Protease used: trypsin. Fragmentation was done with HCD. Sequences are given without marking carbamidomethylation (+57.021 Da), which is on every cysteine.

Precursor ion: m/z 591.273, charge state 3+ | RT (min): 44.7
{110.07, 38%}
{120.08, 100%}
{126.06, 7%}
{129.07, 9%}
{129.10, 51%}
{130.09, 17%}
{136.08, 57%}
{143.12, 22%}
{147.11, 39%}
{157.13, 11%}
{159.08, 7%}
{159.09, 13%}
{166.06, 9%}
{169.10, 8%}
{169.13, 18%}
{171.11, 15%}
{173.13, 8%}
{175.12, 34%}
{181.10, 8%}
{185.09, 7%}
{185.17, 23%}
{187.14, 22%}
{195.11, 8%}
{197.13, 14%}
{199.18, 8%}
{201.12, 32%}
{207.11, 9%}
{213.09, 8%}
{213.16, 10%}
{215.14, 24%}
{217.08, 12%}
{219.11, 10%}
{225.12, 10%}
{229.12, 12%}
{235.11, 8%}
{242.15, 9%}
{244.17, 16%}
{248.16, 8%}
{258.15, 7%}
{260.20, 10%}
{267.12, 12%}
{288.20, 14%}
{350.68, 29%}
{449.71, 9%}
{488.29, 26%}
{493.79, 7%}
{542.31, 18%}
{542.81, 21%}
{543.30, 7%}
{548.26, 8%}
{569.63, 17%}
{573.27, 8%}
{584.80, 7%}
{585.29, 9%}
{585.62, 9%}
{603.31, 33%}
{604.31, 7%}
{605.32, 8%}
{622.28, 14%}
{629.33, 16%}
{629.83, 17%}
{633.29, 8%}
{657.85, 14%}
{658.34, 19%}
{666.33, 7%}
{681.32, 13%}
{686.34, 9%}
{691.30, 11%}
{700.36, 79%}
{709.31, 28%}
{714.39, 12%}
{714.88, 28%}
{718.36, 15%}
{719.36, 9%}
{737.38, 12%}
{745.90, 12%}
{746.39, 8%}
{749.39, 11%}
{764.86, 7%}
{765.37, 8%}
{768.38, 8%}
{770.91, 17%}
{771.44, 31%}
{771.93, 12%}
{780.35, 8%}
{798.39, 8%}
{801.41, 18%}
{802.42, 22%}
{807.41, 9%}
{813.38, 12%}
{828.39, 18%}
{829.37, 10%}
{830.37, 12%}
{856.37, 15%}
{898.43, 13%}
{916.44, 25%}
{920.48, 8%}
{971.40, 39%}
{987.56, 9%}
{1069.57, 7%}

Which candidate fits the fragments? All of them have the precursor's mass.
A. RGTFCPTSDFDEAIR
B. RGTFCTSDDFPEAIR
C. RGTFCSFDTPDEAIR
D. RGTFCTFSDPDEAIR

RGTFCSFDTPDEAIR (C).

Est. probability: 0.99
Peak identities:
* 120.08 = imm. F
* 175.12 = y1
* 288.20 = y2
* 350.68 = y6 2+
* 449.71 = y8-H2O 2+
* 488.29 = y4
* 585.29 = y5-H2O
* 603.31 = y5
* 622.28 = b5
* 681.32 = a6
* 691.30 = b6-H2O
* 700.36 = y6
* 709.31 = b6
* 801.41 = y7
* 856.37 = b7
* 898.43 = y8-H2O
* 916.44 = y8
* 971.40 = b8